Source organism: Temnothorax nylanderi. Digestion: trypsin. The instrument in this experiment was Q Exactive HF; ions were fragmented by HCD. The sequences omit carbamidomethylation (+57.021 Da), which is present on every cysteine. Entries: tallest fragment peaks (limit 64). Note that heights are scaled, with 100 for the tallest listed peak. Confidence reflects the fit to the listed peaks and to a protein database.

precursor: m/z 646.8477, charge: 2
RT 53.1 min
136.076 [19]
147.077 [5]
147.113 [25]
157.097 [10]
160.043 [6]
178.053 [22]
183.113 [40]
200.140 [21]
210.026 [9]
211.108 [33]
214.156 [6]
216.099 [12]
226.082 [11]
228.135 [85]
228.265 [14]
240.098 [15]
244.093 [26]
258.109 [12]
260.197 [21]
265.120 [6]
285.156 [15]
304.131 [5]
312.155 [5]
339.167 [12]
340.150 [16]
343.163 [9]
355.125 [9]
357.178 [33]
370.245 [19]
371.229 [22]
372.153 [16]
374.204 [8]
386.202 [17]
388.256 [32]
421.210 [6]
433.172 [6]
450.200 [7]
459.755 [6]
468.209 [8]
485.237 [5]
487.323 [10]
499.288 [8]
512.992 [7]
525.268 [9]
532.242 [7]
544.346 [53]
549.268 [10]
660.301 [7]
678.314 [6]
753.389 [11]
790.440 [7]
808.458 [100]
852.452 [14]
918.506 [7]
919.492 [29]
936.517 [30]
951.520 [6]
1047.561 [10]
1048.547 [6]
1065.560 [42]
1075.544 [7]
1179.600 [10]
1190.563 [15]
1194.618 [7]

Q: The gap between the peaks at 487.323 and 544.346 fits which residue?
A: The interval measures 57.023 and matches glycine (G), residue mass 57.021.

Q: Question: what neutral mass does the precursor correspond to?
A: Computed: 1291.681 Da. Method: (m/z − 1.00728) × 2.

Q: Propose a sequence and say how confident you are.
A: LNEQYTGVQIK, 99%

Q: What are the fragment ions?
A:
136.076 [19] immonium Y
147.077 [5] unassigned
147.113 [25] y1+
157.097 [10] internal GV
160.043 [6] unassigned
178.053 [22] unassigned
183.113 [40] unassigned
200.140 [21] a2+
210.026 [9] unassigned
211.108 [33] b2-NH3+
214.156 [6] unassigned
216.099 [12] internal NE-CO
226.082 [11] internal NE-H2O
228.135 [85] b2+
228.265 [14] unassigned
240.098 [15] internal EQ-H2O
244.093 [26] internal NE
258.109 [12] internal EQ
260.197 [21] y2+
265.120 [6] internal YT
285.156 [15] internal GVQ
304.131 [5] unassigned
312.155 [5] unassigned
339.167 [12] b3-H2O+
340.150 [16] b3-NH3+
343.163 [9] unassigned
355.125 [9] unassigned
357.178 [33] b3+
370.245 [19] y3-H2O+
371.229 [22] y3-NH3+
372.153 [16] internal NEQ
374.204 [8] unassigned
386.202 [17] internal TGVQ
388.256 [32] y3+
421.210 [6] internal YTGV
433.172 [6] unassigned
450.200 [7] internal QYTG
459.755 [6] y8-H2O++
468.209 [8] b4-NH3+
485.237 [5] b4+
487.323 [10] y4+
499.288 [8] unassigned
512.992 [7] unassigned
525.268 [9] unassigned
532.242 [7] unassigned
544.346 [53] y5+
549.268 [10] unassigned
660.301 [7] unassigned
678.314 [6] unassigned
753.389 [11] unassigned
790.440 [7] y7-H2O+
808.458 [100] y7+
852.452 [14] unassigned
918.506 [7] y8-H2O+
919.492 [29] y8-NH3+
936.517 [30] y8+
951.520 [6] unassigned
1047.561 [10] unassigned
1048.547 [6] unassigned
1065.560 [42] y9+
1075.544 [7] unassigned
1179.600 [10] y10+
1190.563 [15] unassigned
1194.618 [7] unassigned